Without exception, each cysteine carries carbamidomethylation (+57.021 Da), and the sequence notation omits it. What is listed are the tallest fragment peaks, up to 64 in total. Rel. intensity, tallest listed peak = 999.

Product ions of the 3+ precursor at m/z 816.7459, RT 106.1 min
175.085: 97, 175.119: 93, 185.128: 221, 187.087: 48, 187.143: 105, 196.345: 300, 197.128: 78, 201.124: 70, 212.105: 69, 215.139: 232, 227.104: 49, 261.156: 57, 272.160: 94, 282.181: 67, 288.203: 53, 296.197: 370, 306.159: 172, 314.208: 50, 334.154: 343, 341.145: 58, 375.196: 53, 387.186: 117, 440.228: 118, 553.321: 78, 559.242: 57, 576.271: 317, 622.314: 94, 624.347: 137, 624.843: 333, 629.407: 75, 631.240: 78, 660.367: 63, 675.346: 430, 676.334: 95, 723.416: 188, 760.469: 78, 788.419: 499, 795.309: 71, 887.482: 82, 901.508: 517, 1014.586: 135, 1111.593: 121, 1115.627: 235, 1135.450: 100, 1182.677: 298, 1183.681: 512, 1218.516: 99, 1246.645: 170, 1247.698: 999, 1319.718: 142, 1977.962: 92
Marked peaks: 261.156 [y2 +NK], 375.196 [y3 +N], 576.271 [y5 +NS], 675.346 [y6 +V], 788.419 [y7 +L], 901.508 [y8 +L], 1014.586 [y9 +I], 1115.627 [y10 +T], 334.154 [b2 +FW], 795.309 [b6], 1135.450 [b9 +PNE], 559.242 [y5-NH3], 306.159 [a2], 296.197 [int. VTI-H2O], 314.208 [int. VTI], 341.145 [int. PNE]
Possible identities: {"FWMDTNPNEVVTILLVNSNNK": "99%"}
PTMs: none
Bonds covered: 11 of 20
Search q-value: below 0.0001
Protein's organism: Sordaria macrospora

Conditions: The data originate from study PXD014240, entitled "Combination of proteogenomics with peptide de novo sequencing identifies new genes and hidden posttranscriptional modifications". organism=Sordaria macrospora. Sample conditions: strain: R19027 (wild type); genotype: wild type; genome: PRJNA391581; material: mycelium; time: 7 days; medium: BMM liquid medium; method: trypsin digestion, pH 8. Cleaved with trypsin.